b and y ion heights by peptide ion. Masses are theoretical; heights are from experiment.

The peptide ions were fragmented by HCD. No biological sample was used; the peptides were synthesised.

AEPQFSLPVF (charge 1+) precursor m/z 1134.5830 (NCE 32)
166.086 5 y1
201.087 23 b2
265.155 19 y2
298.140 16 b3
362.207 100 y3
426.198 23 b4
475.292 35 y4
660.299 37 b6
709.392 5 y6
773.383 37 b7
870.436 5 b8
934.503 14 y8

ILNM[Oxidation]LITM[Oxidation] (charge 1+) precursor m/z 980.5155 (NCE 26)
166.053 4 y1
267.101 9 y2
341.218 8 b3
380.185 4 y3
488.254 68 b4
493.269 11 y4
601.338 100 b5
640.304 9 y5
714.422 80 b6
754.347 16 y6
815.470 33 b7

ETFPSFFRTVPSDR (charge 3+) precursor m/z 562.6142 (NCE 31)
175.119 9 y1
231.098 4 b2
237.619 2 y4^2+
415.728 1 y7^2+
474.231 17 y4
489.262 5 y8^2+
562.796 16 y9^2+
606.312 32 y10^2+
606.806 22 b10^2+
654.838 100 y11^2+
655.332 75 b11^2+
728.373 24 y12^2+
778.896 3 y13^2+

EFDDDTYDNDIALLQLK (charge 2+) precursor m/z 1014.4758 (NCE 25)
147.113 19 y1
260.197 35 y2
277.118 14 b2
388.255 75 y3
392.145 9 b3
501.340 77 y4
507.172 6 b4
614.424 50 y5
622.199 16 b5
685.461 79 y6
703.880 4 y12^2+
723.247 16 b6
798.545 25 y7
886.310 13 b7
913.572 30 y8
1001.337 7 b8
1027.615 38 y9
1142.642 100 y10
1230.407 7 b10
1305.705 97 y11
1343.491 13 b11
1406.753 46 y12
1414.528 14 b12
1521.780 17 y13
1527.612 10 b13
1636.807 14 y14
1640.696 9 b14
1751.833 24 y15

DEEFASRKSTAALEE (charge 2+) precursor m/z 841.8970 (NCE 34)
148.060 10 y1
245.077 100 b2
277.103 12 y2
374.119 78 b3
390.187 6 y3
521.188 15 b4
525.746 3 b9^2+
576.270 3 b10^2+
581.807 5 y11^2+
592.225 6 b5
633.309 17 y6
647.307 10 b12^2+
655.341 3 y12^2+
703.849 6 b13^2+
719.862 4 y13^2+
768.370 6 b14^2+
784.384 3 y14^2+
835.358 13 b7
848.436 3 y8
963.453 12 b8
1004.537 4 y9
1050.485 7 b9
1091.569 12 y10
1151.533 6 b10
1162.606 26 y11
1222.570 11 b11
1293.607 16 b12
1309.675 6 y12
1406.691 4 b13